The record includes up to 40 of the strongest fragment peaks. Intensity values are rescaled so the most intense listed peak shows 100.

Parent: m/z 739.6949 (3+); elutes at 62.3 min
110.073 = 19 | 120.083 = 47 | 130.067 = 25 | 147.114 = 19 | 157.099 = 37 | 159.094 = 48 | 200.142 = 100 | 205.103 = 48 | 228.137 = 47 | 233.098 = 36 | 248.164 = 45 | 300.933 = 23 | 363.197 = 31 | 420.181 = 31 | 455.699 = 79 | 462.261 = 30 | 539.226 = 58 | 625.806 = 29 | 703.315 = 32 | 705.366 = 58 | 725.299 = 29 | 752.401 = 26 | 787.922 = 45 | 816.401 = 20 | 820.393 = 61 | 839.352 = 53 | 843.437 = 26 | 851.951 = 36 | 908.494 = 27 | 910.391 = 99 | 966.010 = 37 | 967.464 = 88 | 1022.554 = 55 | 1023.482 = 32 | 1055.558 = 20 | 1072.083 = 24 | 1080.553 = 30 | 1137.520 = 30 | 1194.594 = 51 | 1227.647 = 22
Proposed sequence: HGQSEWNALNLFN[+0.9840]GWVDTK - high, 99%
Mods: deamidation on N13 | Theoretical neutral mass: 2216.0287 Da | Explained intensity: 64% | Backbone bonds with an ion: 11 of 18 | Precursor neutral mass: 2216.063 Da
Explained peaks: {"immonium H": 110.073, "immonium F": 120.083, "y1": 147.114, "immonium W": 159.094, "LN-CO internal": 200.142, "LN internal": 228.137, "y2": 248.164, "b7^2": 420.181, "b8^2": 455.699, "y4": 462.261, "b5": 539.226, "b11^2": 625.806, "y6": 705.366, "y7": 820.393, "b7": 839.352, "b8": 910.391, "y8": 967.464, "b9": 1023.482, "y9": 1080.553, "b10": 1137.520, "y10": 1194.594}

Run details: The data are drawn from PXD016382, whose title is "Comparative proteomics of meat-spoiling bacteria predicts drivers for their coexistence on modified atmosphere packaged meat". Conditions of this sample: material: bacterial cells; medium: meat simulation medium; time: exponential growth phase. The protein sample was treated with trypsin for digestion. Fragmentation was carried out by HCD, with Q Exactive HF-X as the instrument.